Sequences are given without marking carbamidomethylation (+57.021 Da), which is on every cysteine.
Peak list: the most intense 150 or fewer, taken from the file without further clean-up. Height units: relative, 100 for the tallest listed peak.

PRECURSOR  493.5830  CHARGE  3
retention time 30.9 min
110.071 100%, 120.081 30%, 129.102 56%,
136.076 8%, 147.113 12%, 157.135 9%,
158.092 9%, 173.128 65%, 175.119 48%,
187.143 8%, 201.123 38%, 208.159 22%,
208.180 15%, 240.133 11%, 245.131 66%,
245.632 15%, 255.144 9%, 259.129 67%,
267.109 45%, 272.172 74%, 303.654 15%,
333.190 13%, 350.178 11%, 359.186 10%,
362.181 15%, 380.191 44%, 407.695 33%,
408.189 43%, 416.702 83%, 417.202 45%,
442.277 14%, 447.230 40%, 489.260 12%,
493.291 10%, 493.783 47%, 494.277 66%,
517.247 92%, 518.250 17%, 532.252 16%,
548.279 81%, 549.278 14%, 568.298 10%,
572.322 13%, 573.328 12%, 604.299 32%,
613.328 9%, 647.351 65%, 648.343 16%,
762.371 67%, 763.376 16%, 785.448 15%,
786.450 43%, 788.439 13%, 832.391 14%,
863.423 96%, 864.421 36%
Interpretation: HELHVTDVTNASR
Confidence: confident, 99%
Explained intensity: 62% | Backbone bonds with an ion: 10 of 12 | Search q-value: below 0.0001
Annotated peaks:
110.071 imm(H)
863.423 y8
517.247 b4
416.702 b7^2+
548.279 y5
259.129 b4^2+
762.371 y7
647.351 y6
173.128 internal VT-28
175.119 y1
267.109 b2
417.202 b7^2+ iso1
380.191 b3
447.230 y4
201.123 internal VT
864.421 y8 iso1
407.695 b7-18^2+
518.250 b4 iso1
763.376 y7 iso1
362.181 b3-18
549.278 y5 iso1
832.391 b7
333.190 y3
489.260 a4
350.178 b6-18^2+
359.186 b6^2+
158.092 y1-17

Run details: Sample organism: Burkholderia sp. H5.7(2011). The sample: strain: SRS-46; genome: SAMN08567954; material: cells; treatment: untreated (no uranium); dose: 0 µM uranium; time: 1 day; medium: 4 M medium with 0.04% yeast extract. Cleaved with trypsin. Spectra from Q Exactive.